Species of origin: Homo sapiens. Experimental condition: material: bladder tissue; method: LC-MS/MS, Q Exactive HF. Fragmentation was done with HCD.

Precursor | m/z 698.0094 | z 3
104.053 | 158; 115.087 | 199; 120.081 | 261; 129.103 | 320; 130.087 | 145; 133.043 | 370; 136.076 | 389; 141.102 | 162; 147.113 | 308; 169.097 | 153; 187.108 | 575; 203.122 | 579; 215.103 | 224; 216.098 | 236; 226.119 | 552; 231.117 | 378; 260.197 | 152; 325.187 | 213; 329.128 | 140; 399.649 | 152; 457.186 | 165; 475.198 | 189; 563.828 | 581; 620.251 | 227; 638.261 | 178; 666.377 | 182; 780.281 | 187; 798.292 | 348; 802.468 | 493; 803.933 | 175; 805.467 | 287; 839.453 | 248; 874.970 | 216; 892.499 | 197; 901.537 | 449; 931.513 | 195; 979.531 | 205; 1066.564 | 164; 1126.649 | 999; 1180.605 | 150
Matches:
  TGGMGAYC[+57.0215]PAPQVSNDLLLK	strong, 90%
Modified residues: carbamidomethylation on C8; Formula: C90H146N24O29S2; Theoretical neutral mass: 2091.0129 Da; Taxon: Homo sapiens; Observed mass: 2091.006 Da
Labelled peaks:
147.11 y(1)
260.20 y(2)
802.47 y(7)
901.54 y(8)
1126.65 y(10)
563.83 y(10)++
216.10 b(3)
475.20 b(6)
638.26 b(7)
798.29 b(8)
129.10 y(1)-H2O
130.09 y(1)-NH3
329.13 b(4)-H2O
457.19 b(6)-H2O
620.25 b(7)-H2O
780.28 b(8)-H2O
141.10 PA-CO internal
169.10 PA internal
187.11 VS internal
226.12 PQ internal
325.19 PQV internal
104.05 imm M
133.04 imm C(cam)
136.08 imm Y